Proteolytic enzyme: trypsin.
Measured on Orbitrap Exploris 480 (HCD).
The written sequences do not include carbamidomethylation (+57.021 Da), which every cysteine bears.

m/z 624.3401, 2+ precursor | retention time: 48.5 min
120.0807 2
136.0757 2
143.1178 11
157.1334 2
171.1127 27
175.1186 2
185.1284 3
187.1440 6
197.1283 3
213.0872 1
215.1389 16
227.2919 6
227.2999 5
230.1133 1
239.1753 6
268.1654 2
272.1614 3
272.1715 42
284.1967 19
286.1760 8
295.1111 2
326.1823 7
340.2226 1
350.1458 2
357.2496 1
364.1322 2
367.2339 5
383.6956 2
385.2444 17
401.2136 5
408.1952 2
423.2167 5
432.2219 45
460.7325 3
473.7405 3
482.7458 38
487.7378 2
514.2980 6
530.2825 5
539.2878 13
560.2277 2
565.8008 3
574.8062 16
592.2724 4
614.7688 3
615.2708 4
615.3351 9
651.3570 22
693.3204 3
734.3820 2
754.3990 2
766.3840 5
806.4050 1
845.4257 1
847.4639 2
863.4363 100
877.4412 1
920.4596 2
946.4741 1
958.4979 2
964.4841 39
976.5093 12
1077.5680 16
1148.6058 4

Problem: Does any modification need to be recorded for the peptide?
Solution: Negative.

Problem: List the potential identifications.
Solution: VAITPDHLEPR (99%)

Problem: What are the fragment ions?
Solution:
- 175.12: y1
- 272.17: y2
- 401.21: y3
- 514.30: y4
- 651.36: y5
- 326.18: y5++
- 766.38: y6
- 383.70: y6++
- 863.44: y7
- 432.22: y7++
- 964.48: y8
- 482.75: y8++
- 1077.57: y9
- 539.29: y9++
- 1148.61: y10
- 574.81: y10++
- 171.11: b2
- 284.20: b3
- 385.24: b4
- 734.38: b7
- 847.46: b8
- 976.51: b9
- 845.43: y7-H2O
- 423.22: y7-H2O++
- 946.47: y8-H2O
- 473.74: y8-H2O++
- 530.28: y9-H2O++
- 565.80: y10-H2O++
- 367.23: b4-H2O
- 958.50: b9-H2O
- 143.12: a2
- 357.25: a4
- 615.34: parent-H2O++
- 157.13: internal AI-CO
- 185.13: internal AI
- 187.14: internal IT-CO
- 197.13: internal IT-H2O
- 213.09: internal PD
- 215.14: internal IT
- 268.17: internal AIT-H2O
- 286.18: internal AIT
- 350.15: internal PDH
- 592.27: internal PDHLE